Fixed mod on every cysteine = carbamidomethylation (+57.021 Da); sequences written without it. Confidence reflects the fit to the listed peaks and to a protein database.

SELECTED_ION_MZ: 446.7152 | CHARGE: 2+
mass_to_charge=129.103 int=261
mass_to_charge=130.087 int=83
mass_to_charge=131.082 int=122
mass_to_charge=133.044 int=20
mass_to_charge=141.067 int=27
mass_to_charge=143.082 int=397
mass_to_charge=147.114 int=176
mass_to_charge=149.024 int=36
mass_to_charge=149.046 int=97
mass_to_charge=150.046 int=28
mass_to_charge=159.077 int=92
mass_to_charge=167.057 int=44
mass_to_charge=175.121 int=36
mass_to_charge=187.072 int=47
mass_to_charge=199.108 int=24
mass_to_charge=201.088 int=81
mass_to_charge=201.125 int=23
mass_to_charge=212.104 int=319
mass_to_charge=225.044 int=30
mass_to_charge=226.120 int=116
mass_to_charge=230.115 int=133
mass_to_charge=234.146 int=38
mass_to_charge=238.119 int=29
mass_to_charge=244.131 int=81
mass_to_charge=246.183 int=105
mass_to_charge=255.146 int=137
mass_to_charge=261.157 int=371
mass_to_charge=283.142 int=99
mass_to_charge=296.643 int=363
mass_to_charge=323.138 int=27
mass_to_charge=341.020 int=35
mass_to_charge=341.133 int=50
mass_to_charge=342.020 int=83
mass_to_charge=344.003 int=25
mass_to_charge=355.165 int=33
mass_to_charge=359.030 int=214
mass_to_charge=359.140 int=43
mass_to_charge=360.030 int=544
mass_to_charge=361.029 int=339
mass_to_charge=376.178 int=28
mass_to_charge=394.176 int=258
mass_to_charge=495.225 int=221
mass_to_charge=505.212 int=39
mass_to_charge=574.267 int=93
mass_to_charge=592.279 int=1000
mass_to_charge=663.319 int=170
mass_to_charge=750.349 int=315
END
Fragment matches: {"147.11": "y1+ +K", "234.15": "y2+ +S", "394.18": "y3+ +C", "495.23": "y4+ +T", "592.28": "y5+ +P", "296.64": "y5++", "663.32": "y6+ +A", "750.35": "y7+ +S", "143.08": "b2+ +AA", "230.12": "b3+ +S", "129.10": "y1-H2O+", "130.09": "y1-NH3+", "574.27": "y5-H2O+", "212.10": "b3-H2O+", "283.14": "b4-H2O+", "131.08": "int(AS-CO)", "141.07": "int(AS-H2O)", "159.08": "int(AS)", "199.11": "int(PT)", "359.14": "int(PTC)", "133.04": "Imm-C(cam)"}
Best hit: AASAPTCSK
Estimated confidence: 0.99
Modified residues: only the fixed ones
Chemical formula: C35H61N11O14S
Calculated monoisotopic mass: 891.4120 Da
Observed mass: 891.416 Da
Residues the ladder does not order: none

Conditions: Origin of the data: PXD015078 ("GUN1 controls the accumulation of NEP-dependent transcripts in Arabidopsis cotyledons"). The sample under study is from Arabidopsis thaliana. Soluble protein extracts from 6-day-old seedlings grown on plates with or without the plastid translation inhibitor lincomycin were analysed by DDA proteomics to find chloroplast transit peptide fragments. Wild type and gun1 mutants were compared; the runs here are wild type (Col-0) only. Experimental condition: strain: Col-0; genotype: wild type; material: seedlings (cotyledons); treatment: lincomycin; time: 6 days after sowing; extract: soluble protein fraction. The peptides result from digestion with trypsin. The instrument was Q Exactive.